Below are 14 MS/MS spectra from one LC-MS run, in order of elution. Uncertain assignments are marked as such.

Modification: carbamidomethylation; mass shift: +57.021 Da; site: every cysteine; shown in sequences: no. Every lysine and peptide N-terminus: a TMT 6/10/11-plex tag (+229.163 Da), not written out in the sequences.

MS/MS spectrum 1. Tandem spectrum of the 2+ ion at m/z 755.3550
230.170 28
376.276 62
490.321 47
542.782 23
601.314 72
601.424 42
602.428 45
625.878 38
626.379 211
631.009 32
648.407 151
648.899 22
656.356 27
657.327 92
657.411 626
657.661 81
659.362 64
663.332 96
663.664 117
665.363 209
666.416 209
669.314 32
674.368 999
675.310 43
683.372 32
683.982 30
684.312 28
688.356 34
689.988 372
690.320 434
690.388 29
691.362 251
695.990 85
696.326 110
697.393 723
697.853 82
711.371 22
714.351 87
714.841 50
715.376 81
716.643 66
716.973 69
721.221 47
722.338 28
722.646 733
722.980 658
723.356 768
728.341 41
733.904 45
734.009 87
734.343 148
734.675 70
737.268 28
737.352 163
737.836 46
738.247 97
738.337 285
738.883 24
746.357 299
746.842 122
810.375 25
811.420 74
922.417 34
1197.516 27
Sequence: NSS[+79.9663]TM[+15.9949]SSGGK
Conf.: 45%
Competing matches: NS[+79.9663]STM[+15.9949]SSGGK (prob. 20%); NSST[+79.9663]M[+15.9949]SSGGK (prob. 20%)
Positional isomers that this scan does not fully resolve.
Neutral mass: 1508.695 Da
Annotated peaks (first sequence):
230.170 28 tag ion
376.276 62 y1
490.321 47 y3
542.782 23 none
601.314 72 b4-H3PO4
601.424 42 none
602.428 45 none
625.878 38 none
626.379 211 none
631.009 32 none
648.407 151 none
648.899 22 none
656.356 27 none
657.327 92 none
657.411 626 none
657.661 81 none
659.362 64 none
663.332 96 none
663.664 117 none
665.363 209 none
666.416 209 none
669.314 32 none
674.368 999 none
675.310 43 none
683.372 32 none
683.982 30 none
684.312 28 none
688.356 34 none
689.988 372 none
690.320 434 none
690.388 29 none
691.362 251 none
695.990 85 none
696.326 110 none
697.393 723 none
697.853 82 none
711.371 22 none
714.351 87 none
714.841 50 none
715.376 81 none
716.643 66 none
716.973 69 none
721.221 47 none
722.338 28 none
722.646 733 none
722.980 658 none
723.356 768 p-CH4SO^2
728.341 41 none
733.904 45 none
734.009 87 none
734.343 148 none
734.675 70 none
737.268 28 none
737.352 163 none
737.836 46 none
738.247 97 none
738.337 285 none
738.883 24 none
746.357 299 p-H2O^2
746.842 122 p-NH3^2
810.375 25 none
811.420 74 y6
922.417 34 b7-H3PO4
1197.516 27 none

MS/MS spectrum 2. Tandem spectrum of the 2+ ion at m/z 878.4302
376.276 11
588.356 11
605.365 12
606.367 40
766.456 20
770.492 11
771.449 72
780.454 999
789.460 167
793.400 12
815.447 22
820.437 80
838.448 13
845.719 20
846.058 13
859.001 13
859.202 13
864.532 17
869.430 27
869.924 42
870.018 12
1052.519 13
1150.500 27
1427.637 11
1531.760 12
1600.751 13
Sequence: NKS[+79.9663]S[+79.9663]DTEK
Conf.: 90%
Neutral mass: 1754.846 Da
Annotated peaks:
376.276 11 y1
588.356 11 y3-H2O
605.365 12 none
606.367 40 y3
766.456 20 none
770.492 11 b3-H3PO4
771.449 72 none
780.454 999 none
789.460 167 none
793.400 12 none
815.447 22 none
820.437 80 none
838.448 13 none
845.719 20 none
846.058 13 none
859.001 13 none
859.202 13 none
864.532 17 none
869.430 27 p-H2O^2
869.924 42 p-NH3^2
870.018 12 none
1052.519 13 b5-H3PO4
1150.500 27 b5
1427.637 11 none
1531.760 12 none
1600.751 13 none

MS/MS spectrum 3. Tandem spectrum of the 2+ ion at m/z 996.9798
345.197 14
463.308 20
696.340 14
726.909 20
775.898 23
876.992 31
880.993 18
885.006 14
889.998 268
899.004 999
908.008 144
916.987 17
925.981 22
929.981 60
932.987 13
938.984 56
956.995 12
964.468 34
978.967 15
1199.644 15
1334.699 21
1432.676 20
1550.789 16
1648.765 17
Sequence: DTSYS[+79.9663]KET[+79.9663]SK
Conf.: 85%
Neutral mass: 1991.945 Da
Annotated peaks:
345.197 14 b1
463.308 20 y2
696.340 14 b4
726.909 20 none
775.898 23 y9-H3PO4^2
876.992 31 none
880.993 18 none
885.006 14 none
889.998 268 none
899.004 999 none
908.008 144 none
916.987 17 none
925.981 22 none
929.981 60 none
932.987 13 none
938.984 56 none
956.995 12 none
964.468 34 none
978.967 15 none
1199.644 15 y6-H3PO4
1334.699 21 none
1432.676 20 b8-H3PO4
1550.789 16 y9-H3PO4
1648.765 17 y9

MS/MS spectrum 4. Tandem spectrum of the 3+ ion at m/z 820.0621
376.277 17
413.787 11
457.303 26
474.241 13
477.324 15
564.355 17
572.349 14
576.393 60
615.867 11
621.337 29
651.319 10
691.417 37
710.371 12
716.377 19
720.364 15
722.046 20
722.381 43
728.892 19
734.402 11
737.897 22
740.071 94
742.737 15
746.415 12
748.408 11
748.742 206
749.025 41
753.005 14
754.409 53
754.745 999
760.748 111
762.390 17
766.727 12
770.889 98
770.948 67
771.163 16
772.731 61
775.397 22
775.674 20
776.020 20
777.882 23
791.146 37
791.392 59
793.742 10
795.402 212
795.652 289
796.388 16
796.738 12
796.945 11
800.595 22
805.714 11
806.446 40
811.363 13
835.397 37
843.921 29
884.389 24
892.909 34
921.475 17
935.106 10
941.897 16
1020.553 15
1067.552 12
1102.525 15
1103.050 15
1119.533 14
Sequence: RKT[+79.9663]STES[+79.9663]EDDDVTK
Conf.: 60%
Competing matches: RKTS[+79.9663]TES[+79.9663]EDDDVTK (prob. 30%)
Positional isomers that this scan does not fully resolve.
Neutral mass: 2457.164 Da
Annotated peaks (first sequence):
376.277 17 y1
413.787 11 b3-H3PO4^2
457.303 26 b4-H3PO4^2
474.241 13 none
477.324 15 y2
564.355 17 none
572.349 14 b6-H3PO4^2
576.393 60 y3
615.867 11 none
621.337 29 b6^2
651.319 10 none
691.417 37 y4
710.371 12 none
716.377 19 none
720.364 15 b8-H3PO4^2
722.046 20 none
722.381 43 none
728.892 19 none
734.402 11 none
737.897 22 none
740.071 94 none
742.737 15 none
746.415 12 none
748.408 11 none
748.742 206 none
749.025 41 none
753.005 14 none
754.409 53 none
754.745 999 none
760.748 111 none
762.390 17 none
766.727 12 none
770.889 98 none
770.948 67 none
771.163 16 none
772.731 61 none
775.397 22 none
775.674 20 none
776.020 20 none
777.882 23 b9-H3PO4^2
791.146 37 none
791.392 59 none
793.742 10 none
795.402 212 none
795.652 289 none
796.388 16 none
796.738 12 none
796.945 11 none
800.595 22 none
805.714 11 none
806.446 40 y5
811.363 13 none
835.397 37 b10-H3PO4^2
843.921 29 none
884.389 24 b10^2
892.909 34 b11-H3PO4^2
921.475 17 y6
935.106 10 none
941.897 16 b11^2
1020.553 15 none
1067.552 12 none
1102.525 15 none
1103.050 15 none
1119.533 14 y8-H3PO4

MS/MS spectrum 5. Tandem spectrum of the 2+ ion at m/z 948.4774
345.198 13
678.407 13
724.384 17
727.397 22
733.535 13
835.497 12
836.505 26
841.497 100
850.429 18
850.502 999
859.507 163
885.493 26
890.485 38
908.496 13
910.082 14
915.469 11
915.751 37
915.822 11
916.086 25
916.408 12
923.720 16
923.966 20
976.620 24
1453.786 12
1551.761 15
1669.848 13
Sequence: DLNS[+79.9663]T[+79.9663]NEKK
Conf.: 90%
Neutral mass: 1894.940 Da
Annotated peaks:
345.198 13 b1
678.407 13 none
724.384 17 none
727.397 22 y8-H3PO4^2
733.535 13 y2
835.497 12 none
836.505 26 none
841.497 100 none
850.429 18 none
850.502 999 none
859.507 163 none
885.493 26 none
890.485 38 none
908.496 13 none
910.082 14 none
915.469 11 none
915.751 37 none
915.822 11 none
916.086 25 none
916.408 12 none
923.720 16 none
923.966 20 none
976.620 24 y4
1453.786 12 y8-H3PO4
1551.761 15 y8
1669.848 13 none

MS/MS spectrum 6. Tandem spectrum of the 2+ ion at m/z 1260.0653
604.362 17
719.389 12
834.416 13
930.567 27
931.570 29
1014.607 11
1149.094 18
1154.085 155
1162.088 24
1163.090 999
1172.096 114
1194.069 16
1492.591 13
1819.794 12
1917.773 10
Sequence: VEKDT[+79.9663]YS[+79.9663]EDDDNNK
Conf.: 65%
Competing matches: VEKDTY[+79.9663]S[+79.9663]EDDDNNK (prob. 15%); VEKDT[+79.9663]Y[+79.9663]SEDDDNNK (prob. 5%)
Positional isomers that this scan does not fully resolve.
Neutral mass: 2518.116 Da
Annotated peaks (first sequence):
604.362 17 y3
719.389 12 y4
834.416 13 y5
930.567 27 b4
931.570 29 b4 M+1
1014.607 11 none
1149.094 18 none
1154.085 155 none
1162.088 24 none
1163.090 999 none
1172.096 114 none
1194.069 16 none
1492.591 13 none
1819.794 12 none
1917.773 10 none

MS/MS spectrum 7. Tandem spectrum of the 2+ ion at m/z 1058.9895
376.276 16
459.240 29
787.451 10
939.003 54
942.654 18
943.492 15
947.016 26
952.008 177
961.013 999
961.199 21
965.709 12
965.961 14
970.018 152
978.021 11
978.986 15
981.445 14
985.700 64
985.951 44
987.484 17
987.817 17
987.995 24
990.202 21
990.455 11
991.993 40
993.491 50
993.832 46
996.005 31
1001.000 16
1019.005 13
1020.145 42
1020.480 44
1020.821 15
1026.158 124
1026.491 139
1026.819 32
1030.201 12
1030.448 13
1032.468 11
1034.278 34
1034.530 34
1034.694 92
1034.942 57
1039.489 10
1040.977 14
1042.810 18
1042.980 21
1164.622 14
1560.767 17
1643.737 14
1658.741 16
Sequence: NDITTSFRS[+79.9663]NS[+79.9663]EK
Conf.: 75%
Neutral mass: 2115.964 Da
Annotated peaks:
376.276 16 y1
459.240 29 b2
787.451 10 none
939.003 54 none
942.654 18 none
943.492 15 none
947.016 26 none
952.008 177 none
961.013 999 none
961.199 21 none
965.709 12 none
965.961 14 none
970.018 152 none
978.021 11 none
978.986 15 none
981.445 14 none
985.700 64 none
985.951 44 none
987.484 17 none
987.817 17 none
987.995 24 none
990.202 21 none
990.455 11 none
991.993 40 none
993.491 50 none
993.832 46 none
996.005 31 none
1001.000 16 none
1019.005 13 none
1020.145 42 none
1020.480 44 none
1020.821 15 none
1026.158 124 none
1026.491 139 none
1026.819 32 none
1030.201 12 none
1030.448 13 none
1032.468 11 none
1034.278 34 none
1034.530 34 none
1034.694 92 none
1034.942 57 none
1039.489 10 none
1040.977 14 none
1042.810 18 none
1042.980 21 none
1164.622 14 b8
1560.767 17 y11-H3PO4
1643.737 14 b12-H3PO4
1658.741 16 y11

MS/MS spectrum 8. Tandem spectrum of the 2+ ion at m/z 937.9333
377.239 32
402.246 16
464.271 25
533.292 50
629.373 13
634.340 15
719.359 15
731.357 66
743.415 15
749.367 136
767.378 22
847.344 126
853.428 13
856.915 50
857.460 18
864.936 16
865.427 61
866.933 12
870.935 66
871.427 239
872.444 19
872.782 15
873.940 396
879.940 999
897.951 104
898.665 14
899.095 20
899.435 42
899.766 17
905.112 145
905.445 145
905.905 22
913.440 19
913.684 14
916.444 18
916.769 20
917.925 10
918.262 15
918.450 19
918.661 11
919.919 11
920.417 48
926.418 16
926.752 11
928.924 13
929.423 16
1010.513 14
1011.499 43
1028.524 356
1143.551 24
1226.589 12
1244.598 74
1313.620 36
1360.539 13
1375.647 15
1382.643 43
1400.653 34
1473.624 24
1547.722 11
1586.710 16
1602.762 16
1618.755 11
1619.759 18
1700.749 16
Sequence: FSS[+79.9663]TDGNNNNIINR
Conf.: 98%
Neutral mass: 1873.852 Da
Annotated peaks:
377.239 32 b1
402.246 16 y3
464.271 25 b2
533.292 50 b3-H3PO4
629.373 13 y5
634.340 15 b4-H3PO4
719.359 15 none
731.357 66 none
743.415 15 y6
749.367 136 b5-H3PO4
767.378 22 none
847.344 126 b5
853.428 13 none
856.915 50 none
857.460 18 y7
864.936 16 none
865.427 61 none
866.933 12 none
870.935 66 none
871.427 239 none
872.444 19 none
872.782 15 none
873.940 396 none
879.940 999 none
897.951 104 none
898.665 14 none
899.095 20 none
899.435 42 none
899.766 17 none
905.112 145 none
905.445 145 none
905.905 22 none
913.440 19 none
913.684 14 none
916.444 18 none
916.769 20 none
917.925 10 none
918.262 15 none
918.450 19 none
918.661 11 none
919.919 11 none
920.417 48 none
926.418 16 none
926.752 11 none
928.924 13 p-H2O^2
929.423 16 p-NH3^2
1010.513 14 none
1011.499 43 y9-NH3
1028.524 356 y9
1143.551 24 y10
1226.589 12 y11-H2O
1244.598 74 y11
1313.620 36 y12-H3PO4
1360.539 13 b10
1375.647 15 b11-H3PO4
1382.643 43 none
1400.653 34 y13-H3PO4
1473.624 24 b11
1547.722 11 none
1586.710 16 b12
1602.762 16 b13-H3PO4
1618.755 11 none
1619.759 18 none
1700.749 16 b13

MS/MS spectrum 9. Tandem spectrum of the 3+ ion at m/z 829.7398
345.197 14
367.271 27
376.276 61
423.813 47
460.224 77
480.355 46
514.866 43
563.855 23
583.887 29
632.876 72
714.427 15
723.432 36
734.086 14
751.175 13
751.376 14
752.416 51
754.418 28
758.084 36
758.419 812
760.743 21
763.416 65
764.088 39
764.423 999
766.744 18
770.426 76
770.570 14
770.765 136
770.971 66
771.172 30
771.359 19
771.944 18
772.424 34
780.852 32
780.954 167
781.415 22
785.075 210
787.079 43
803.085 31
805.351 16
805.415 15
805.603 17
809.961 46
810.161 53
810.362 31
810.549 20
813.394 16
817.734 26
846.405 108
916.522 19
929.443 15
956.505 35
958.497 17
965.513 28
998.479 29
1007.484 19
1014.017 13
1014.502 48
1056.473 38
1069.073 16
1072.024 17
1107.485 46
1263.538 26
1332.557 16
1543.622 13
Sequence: DDGLTDTCSS[+79.9663]S[+79.9663]ILKK
Conf.: 75%
Competing matches: DDGLTDTCS[+79.9663]SS[+79.9663]ILKK (prob. 20%)
Positional isomers that this scan does not fully resolve.
Neutral mass: 2486.198 Da
Annotated peaks (first sequence):
345.197 14 b1
367.271 27 y2^2
376.276 61 y1
423.813 47 y3^2
460.224 77 b2
480.355 46 y4^2
514.866 43 y5-H3PO4^2
563.855 23 y5^2
583.887 29 none
632.876 72 none
714.427 15 none
723.432 36 none
734.086 14 none
751.175 13 none
751.376 14 none
752.416 51 none
754.418 28 none
758.084 36 none
758.419 812 none
760.743 21 none
763.416 65 none
764.088 39 none
764.423 999 none
766.744 18 none
770.426 76 none
770.570 14 none
770.765 136 none
770.971 66 none
771.172 30 none
771.359 19 none
771.944 18 none
772.424 34 y9-H3PO4^2
780.852 32 none
780.954 167 none
781.415 22 none
785.075 210 none
787.079 43 none
803.085 31 none
805.351 16 none
805.415 15 none
805.603 17 none
809.961 46 none
810.161 53 none
810.362 31 none
810.549 20 none
813.394 16 none
817.734 26 none
846.405 108 b6
916.522 19 none
929.443 15 y11^2
956.505 35 none
958.497 17 none
965.513 28 y13-H3PO4^2
998.479 29 none
1007.484 19 b14-H3PO4^2
1014.017 13 none
1014.502 48 y13^2
1056.473 38 b14^2
1069.073 16 none
1072.024 17 none
1107.485 46 b8
1263.538 26 b10-H3PO4
1332.557 16 none
1543.622 13 b12-H3PO4

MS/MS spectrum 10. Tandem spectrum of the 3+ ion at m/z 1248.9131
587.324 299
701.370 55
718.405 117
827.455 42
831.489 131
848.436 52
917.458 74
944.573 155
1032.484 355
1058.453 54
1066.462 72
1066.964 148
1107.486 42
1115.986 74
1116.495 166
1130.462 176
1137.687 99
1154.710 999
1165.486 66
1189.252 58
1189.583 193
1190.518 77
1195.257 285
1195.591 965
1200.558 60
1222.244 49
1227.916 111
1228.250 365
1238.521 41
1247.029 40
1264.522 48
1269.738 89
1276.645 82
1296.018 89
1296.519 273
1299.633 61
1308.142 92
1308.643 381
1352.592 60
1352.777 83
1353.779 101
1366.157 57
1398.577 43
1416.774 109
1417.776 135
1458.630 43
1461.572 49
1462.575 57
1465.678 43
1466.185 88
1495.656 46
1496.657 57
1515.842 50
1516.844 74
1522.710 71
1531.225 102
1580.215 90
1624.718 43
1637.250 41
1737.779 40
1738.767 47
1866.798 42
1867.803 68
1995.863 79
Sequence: ELDNFS[+79.9663]DGYNEQNEQHVM[+15.9949]DPILLNNNK
Conf.: 99%
Neutral mass: 3743.717 Da
Annotated peaks:
587.324 299 b3
701.370 55 b4
718.405 117 y4
827.455 42 none
831.489 131 y5
848.436 52 b5
917.458 74 b6-H3PO4
944.573 155 y6
1032.484 355 b7-H3PO4
1058.453 54 none
1066.462 72 b16-H3PO4^2
1066.964 148 b16-H3PO4^2 M+1
1107.486 42 none
1115.986 74 none
1116.495 166 none
1130.462 176 b7
1137.687 99 y8-NH3
1154.710 999 y8
1165.486 66 none
1189.252 58 none
1189.583 193 y18-NH3^2
1190.518 77 none
1195.257 285 none
1195.591 965 none
1200.558 60 none
1222.244 49 none
1227.916 111 none
1228.250 365 none
1238.521 41 none
1247.029 40 b19-H3PO4^2
1264.522 48 none
1269.738 89 y9
1276.645 82 none
1296.018 89 b19^2
1296.519 273 none
1299.633 61 y20-NH3^2
1308.142 92 y20^2
1308.643 381 none
1352.592 60 none
1352.777 83 y10-CH4SO
1353.779 101 y10-CH4SO M+1
1366.157 57 none
1398.577 43 none
1416.774 109 y10
1417.776 135 y10 M+1
1458.630 43 none
1461.572 49 none
1462.575 57 none
1465.678 43 none
1466.185 88 none
1495.656 46 b11-H3PO4
1496.657 57 b11-H3PO4 M+1
1515.842 50 y11
1516.844 74 y11 M+1
1522.710 71 none
1531.225 102 none
1580.215 90 none
1624.718 43 none
1637.250 41 none
1737.779 40 none
1738.767 47 none
1866.798 42 b14-H3PO4
1867.803 68 b14-H3PO4 M+1
1995.863 79 none

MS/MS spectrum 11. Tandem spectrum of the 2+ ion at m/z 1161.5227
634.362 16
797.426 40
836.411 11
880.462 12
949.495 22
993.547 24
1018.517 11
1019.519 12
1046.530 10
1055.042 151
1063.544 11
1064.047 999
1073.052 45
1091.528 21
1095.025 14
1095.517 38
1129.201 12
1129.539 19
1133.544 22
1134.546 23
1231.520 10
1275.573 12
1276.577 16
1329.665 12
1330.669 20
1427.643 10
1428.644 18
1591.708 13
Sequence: NTNNYLS[+79.9663]DIT[+79.9663]YEEK
Conf.: 90%
Neutral mass: 2321.031 Da
Annotated peaks:
634.362 16 y3
797.426 40 y4
836.411 11 b5
880.462 12 y5-H3PO4
949.495 22 b6
993.547 24 y6-H3PO4
1018.517 11 b7-H3PO4
1019.519 12 b7-H3PO4 M+1
1046.530 10 none
1055.042 151 none
1063.544 11 none
1064.047 999 none
1073.052 45 none
1091.528 21 y6
1095.025 14 none
1095.517 38 none
1129.201 12 none
1129.539 19 none
1133.544 22 b8-H3PO4
1134.546 23 b8-H3PO4 M+1
1231.520 10 b8
1275.573 12 y8-H3PO4
1276.577 16 y8-H3PO4 M+1
1329.665 12 none
1330.669 20 none
1427.643 10 b10-H3PO4
1428.644 18 none
1591.708 13 none

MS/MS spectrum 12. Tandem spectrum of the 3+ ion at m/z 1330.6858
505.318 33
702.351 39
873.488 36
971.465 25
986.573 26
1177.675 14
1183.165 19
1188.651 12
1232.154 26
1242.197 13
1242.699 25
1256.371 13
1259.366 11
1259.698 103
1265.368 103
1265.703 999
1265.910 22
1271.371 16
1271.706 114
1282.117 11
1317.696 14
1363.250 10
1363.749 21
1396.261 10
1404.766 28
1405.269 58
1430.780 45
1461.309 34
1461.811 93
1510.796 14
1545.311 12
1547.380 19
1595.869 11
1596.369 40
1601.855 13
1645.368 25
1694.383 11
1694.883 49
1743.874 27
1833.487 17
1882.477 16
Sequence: EVEDKEEIPINELKENQT[+79.9663]IS[+79.9663]LADEK
Conf.: 90%
Neutral mass: 3989.036 Da
Annotated peaks:
505.318 33 y2
702.351 39 b4
873.488 36 y6-H3PO4
971.465 25 y6
986.573 26 y7-H3PO4
1177.675 14 b14^2
1183.165 19 none
1188.651 12 b6
1232.154 26 none
1242.197 13 b15^2
1242.699 25 b15^2 M+1
1256.371 13 none
1259.366 11 none
1259.698 103 none
1265.368 103 none
1265.703 999 none
1265.910 22 none
1271.371 16 none
1271.706 114 none
1282.117 11 none
1317.696 14 b7
1363.250 10 b17^2
1363.749 21 b17^2 M+1
1396.261 10 none
1404.766 28 b18-H3PO4^2
1405.269 58 b18-H3PO4^2 M+1
1430.780 45 b8
1461.309 34 b19-H3PO4^2
1461.811 93 b19-H3PO4^2 M+1
1510.796 14 b9-NH3
1545.311 12 none
1547.380 19 none
1595.869 11 y21-H3PO4^2
1596.369 40 y21-H3PO4^2 M+1
1601.855 13 none
1645.368 25 none
1694.383 11 b23-H3PO4^2
1694.883 49 none
1743.874 27 none
1833.487 17 none
1882.477 16 none

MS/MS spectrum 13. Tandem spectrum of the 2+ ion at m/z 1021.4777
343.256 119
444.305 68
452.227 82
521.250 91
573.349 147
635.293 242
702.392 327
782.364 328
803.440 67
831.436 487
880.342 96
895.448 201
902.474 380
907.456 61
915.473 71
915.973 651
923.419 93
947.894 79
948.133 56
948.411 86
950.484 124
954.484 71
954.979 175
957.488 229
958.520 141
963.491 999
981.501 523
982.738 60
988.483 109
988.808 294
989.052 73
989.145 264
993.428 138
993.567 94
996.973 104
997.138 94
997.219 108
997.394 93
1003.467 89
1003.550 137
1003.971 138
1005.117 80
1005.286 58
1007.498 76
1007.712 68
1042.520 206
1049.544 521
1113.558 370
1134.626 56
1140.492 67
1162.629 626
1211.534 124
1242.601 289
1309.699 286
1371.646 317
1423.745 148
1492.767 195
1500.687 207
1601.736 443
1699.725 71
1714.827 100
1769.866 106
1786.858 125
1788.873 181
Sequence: LTEEEAFLFNS[+79.9663]NYR
Conf.: 99%
Neutral mass: 2040.941 Da
Annotated peaks:
343.256 119 b1
444.305 68 b2
452.227 82 y3
521.250 91 y4-H3PO4
573.349 147 b3
635.293 242 y5-H3PO4
702.392 327 b4
782.364 328 y6-H3PO4
803.440 67 a5
831.436 487 b5
880.342 96 y6
895.448 201 y7-H3PO4
902.474 380 b6
907.456 61 none
915.473 71 none
915.973 651 none
923.419 93 none
947.894 79 none
948.133 56 none
948.411 86 none
950.484 124 none
954.484 71 none
954.979 175 none
957.488 229 none
958.520 141 none
963.491 999 none
981.501 523 none
982.738 60 none
988.483 109 none
988.808 294 none
989.052 73 none
989.145 264 none
993.428 138 y7
993.567 94 none
996.973 104 none
997.138 94 none
997.219 108 none
997.394 93 none
1003.467 89 none
1003.550 137 none
1003.971 138 none
1005.117 80 none
1005.286 58 none
1007.498 76 none
1007.712 68 none
1042.520 206 y8-H3PO4
1049.544 521 b7
1113.558 370 y9-H3PO4
1134.626 56 a8
1140.492 67 y8
1162.629 626 b8
1211.534 124 y9
1242.601 289 y10-H3PO4
1309.699 286 b9
1371.646 317 y11-H3PO4
1423.745 148 b10
1492.767 195 b11-H3PO4
1500.687 207 y12-H3PO4
1601.736 443 y13-H3PO4
1699.725 71 y13
1714.827 100 none
1769.866 106 b13-H3PO4
1786.858 125 none
1788.873 181 none

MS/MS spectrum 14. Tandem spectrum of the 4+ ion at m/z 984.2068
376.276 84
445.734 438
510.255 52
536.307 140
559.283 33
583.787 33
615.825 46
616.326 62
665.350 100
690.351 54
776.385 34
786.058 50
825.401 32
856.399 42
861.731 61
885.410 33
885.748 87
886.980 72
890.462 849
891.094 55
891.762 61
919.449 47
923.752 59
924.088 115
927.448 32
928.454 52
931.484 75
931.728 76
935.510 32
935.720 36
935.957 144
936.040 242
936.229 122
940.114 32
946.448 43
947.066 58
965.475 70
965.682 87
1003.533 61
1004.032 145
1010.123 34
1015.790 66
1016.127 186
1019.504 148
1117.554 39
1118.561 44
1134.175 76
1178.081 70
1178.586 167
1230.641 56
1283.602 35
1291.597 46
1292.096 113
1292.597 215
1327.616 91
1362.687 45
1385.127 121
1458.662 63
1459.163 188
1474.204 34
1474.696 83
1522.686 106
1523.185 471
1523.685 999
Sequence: ETTEIQGEIMGETKS[+79.9663]S[+79.9663]IEADFEPQECK
Conf.: 85%
Competing matches: ETTEIQGEIMGET[+79.9663]KS[+79.9663]SIEADFEPQECK (prob. 10%); ETTEIQGEIMGET[+79.9663]KSS[+79.9663]IEADFEPQECK (prob. 5%)
Positional isomers that this scan does not fully resolve.
Neutral mass: 3932.798 Da
Annotated peaks (first sequence):
376.276 84 y1
445.734 438 y5^2
510.255 52 y6^2
536.307 140 y2
559.283 33 none
583.787 33 y7^2
615.825 46 none
616.326 62 none
665.350 100 y3
690.351 54 b4
776.385 34 y4-NH3
786.058 50 none
825.401 32 none
856.399 42 none
861.731 61 none
885.410 33 none
885.748 87 none
886.980 72 none
890.462 849 y5
891.094 55 none
891.762 61 none
919.449 47 none
923.752 59 none
924.088 115 none
927.448 32 none
928.454 52 none
931.484 75 none
931.728 76 none
935.510 32 none
935.720 36 none
935.957 144 none
936.040 242 none
936.229 122 none
940.114 32 none
946.448 43 none
947.066 58 none
965.475 70 none
965.682 87 none
1003.533 61 b14^2
1004.032 145 b14^2 M+1
1010.123 34 none
1015.790 66 none
1016.127 186 none
1019.504 148 y6
1117.554 39 b8
1118.561 44 b8 M+1
1134.175 76 none
1178.081 70 b17-H3PO4^2
1178.586 167 b17-H3PO4^2 M+1
1230.641 56 b9
1283.602 35 none
1291.597 46 b18^2
1292.096 113 b18^2 M+1
1292.597 215 b18^2 M+2
1327.616 91 none
1362.687 45 none
1385.127 121 none
1458.662 63 none
1459.163 188 none
1474.204 34 none
1474.696 83 none
1522.686 106 b22^2
1523.185 471 none
1523.685 999 none

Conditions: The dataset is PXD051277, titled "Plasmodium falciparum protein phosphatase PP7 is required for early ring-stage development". Species of origin: Plasmodium falciparum 3D7. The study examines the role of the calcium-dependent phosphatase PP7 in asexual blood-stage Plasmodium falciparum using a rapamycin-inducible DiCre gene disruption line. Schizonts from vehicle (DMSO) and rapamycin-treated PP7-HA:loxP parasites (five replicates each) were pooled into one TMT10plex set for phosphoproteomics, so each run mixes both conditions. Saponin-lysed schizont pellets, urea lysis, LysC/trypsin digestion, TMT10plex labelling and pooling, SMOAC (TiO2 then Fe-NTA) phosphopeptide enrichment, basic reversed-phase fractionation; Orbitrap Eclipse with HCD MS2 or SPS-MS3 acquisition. The sample: strain: 3D7 DiCre PP7-HA:loxP; material: schizonts (saponin-lysed parasite pellet); medium: RPMI 1640 with Albumax II in human erythrocytes; extract: SMOAC phosphopeptide enrichment, basic reversed-phase fractionation; tmt channels: vehicle (DMSO) vs rapamycin-induced PP7 disruption, 5 each; fraction: fraction 4. Proteolysis was carried out with trypsin. Measured on Orbitrap Eclipse (CID).